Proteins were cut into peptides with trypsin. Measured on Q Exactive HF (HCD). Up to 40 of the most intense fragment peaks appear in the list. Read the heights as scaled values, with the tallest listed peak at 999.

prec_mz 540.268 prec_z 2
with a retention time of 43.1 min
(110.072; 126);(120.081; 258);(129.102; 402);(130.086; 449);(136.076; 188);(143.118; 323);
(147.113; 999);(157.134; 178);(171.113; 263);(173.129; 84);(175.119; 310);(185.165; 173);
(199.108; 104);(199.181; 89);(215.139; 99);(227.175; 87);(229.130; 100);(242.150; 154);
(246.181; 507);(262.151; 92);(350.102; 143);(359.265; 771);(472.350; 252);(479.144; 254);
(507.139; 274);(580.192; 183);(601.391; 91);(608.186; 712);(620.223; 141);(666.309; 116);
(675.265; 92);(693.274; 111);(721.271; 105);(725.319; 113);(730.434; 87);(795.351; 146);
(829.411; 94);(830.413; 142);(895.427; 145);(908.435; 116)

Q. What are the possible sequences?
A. TPC[+47.9847]EEILVK
Estimated confidence: 0.85

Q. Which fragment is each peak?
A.
- 129.102: y1-H2O+
- 130.086: y1-NH3+
- 147.113: y1+
- 171.113: a2+
- 199.108: b2+
- 199.181: IL-CO internal
- 227.175: IL internal
- 246.181: y2+
- 350.102: b3+
- 359.265: y3+
- 472.350: y4+
- 479.144: b4+
- 507.139: PC[+47.9847]EE internal
- 580.192: a5+
- 601.391: y5+
- 608.186: b5+
- 620.223: PC[+47.9847]EEI internal
- 693.274: a6+
- 721.271: b6+
- 730.434: y6+

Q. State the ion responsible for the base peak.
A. The peak at m/z 147.113 is assigned to y1+, which represents the last residue (K), charge 1+.

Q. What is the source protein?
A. Filamin-A (Flna, Q8BTM8), residues 2599 to 2607.

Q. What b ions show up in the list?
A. b2, b3, b4, b5 and b6.

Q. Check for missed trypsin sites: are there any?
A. None present.